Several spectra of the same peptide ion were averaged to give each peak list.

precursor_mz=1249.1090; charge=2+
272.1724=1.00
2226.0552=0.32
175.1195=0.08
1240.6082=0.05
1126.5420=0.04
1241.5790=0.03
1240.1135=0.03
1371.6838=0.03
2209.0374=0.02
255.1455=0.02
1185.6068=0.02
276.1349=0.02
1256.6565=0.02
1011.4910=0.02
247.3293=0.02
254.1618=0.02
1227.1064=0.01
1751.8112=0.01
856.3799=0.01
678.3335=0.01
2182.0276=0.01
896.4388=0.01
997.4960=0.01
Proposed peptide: GFAVTPPELTKDDERYPGHDPR
P(correct): 0.90
PTMs: none
Molecular formula: C110H165N31O36
Monoisotopic mass: 2496.2034 Da
Share of listed intensity explained: 94%
From protein: 2,3-bisphosphoglycerate-dependent phosphoglycerate mutase (gpmA, P62707)
Location: 118-139
Residues the ladder does not order: G1-A3, V4-T5, P6-D12, R15-Y16, P17-D20
Assignments:
272.1724=1.00 [y2]
2226.0552=0.32 [b20]
175.1195=0.08 [y1]
1240.6082=0.05 [precursor-NH3++]
1126.5420=0.04 [y9]
1241.5790=0.03 [y10]
1240.1135=0.03 [precursor-H2O++]
1371.6838=0.03 [b13]
2209.0374=0.02 [b20-NH3]
255.1455=0.02 [y2-NH3]
1185.6068=0.02 [unknown]
276.1349=0.02 [b3]
1256.6565=0.02 [b12]
1011.4910=0.02 [y17++]
247.3293=0.02 [unknown]
254.1618=0.02 [y2-H2O]
1227.1064=0.01 [unknown]
1751.8112=0.01 [unknown]
856.3799=0.01 [unknown]
678.3335=0.01 [y6]
2182.0276=0.01 [unknown]
896.4388=0.01 [unknown]
997.4960=0.01 [y8]

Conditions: Sample species: Escherichia coli. Fragmentation by HCD.